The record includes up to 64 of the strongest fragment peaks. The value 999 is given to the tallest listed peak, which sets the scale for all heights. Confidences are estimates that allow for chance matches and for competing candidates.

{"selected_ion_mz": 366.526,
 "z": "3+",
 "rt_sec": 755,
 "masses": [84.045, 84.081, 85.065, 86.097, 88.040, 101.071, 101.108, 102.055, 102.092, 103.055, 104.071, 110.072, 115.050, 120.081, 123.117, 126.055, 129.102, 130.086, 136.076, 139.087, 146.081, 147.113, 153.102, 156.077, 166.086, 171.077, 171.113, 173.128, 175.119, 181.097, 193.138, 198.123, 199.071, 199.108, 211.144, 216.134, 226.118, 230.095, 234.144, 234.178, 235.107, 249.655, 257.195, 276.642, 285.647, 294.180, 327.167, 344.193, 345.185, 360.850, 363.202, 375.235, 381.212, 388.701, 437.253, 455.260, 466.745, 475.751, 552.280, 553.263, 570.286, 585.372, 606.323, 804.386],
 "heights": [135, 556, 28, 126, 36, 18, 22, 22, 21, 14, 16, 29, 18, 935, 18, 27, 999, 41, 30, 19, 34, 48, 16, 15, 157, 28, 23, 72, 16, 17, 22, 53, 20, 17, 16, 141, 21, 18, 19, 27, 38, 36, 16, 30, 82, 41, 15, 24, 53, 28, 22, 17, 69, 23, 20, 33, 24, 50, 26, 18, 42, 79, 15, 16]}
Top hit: [Gln->pyro-Glu]-QSKKDFSKF 99%
Matched intensity: 50%
Species: Homo sapiens
Labelled peaks: 84.045 a1; 84.081 imm(K-NH3); 88.040 imm(D); 101.071 imm(Q); 101.108 imm(K); 120.081 imm(F); 166.086 y1; 171.077 a2; 199.071 b2; 276.642 b5-H2O++; 285.647 b5++; 294.180 y2; 327.167 b3; 360.850 parent-NH3+++; 363.202 y3-H2O; 381.212 y3; 437.253 b4-H2O; 455.260 b4; 466.745 b8++; 552.280 b5-H2O; 553.263 b5-NH3; 570.286 b5; 804.386 b7

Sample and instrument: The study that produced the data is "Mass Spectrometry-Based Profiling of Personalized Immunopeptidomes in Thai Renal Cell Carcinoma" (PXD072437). The sample comes from Homo sapiens. Sample details: material: kidney tumour tissue; clinical group: renal cell carcinoma; extract: HLA class I immunopeptides (W6/32 immunoprecipitation); fraction: 11. The samples were not digested with a protease. The measurements were made on Q Exactive HF.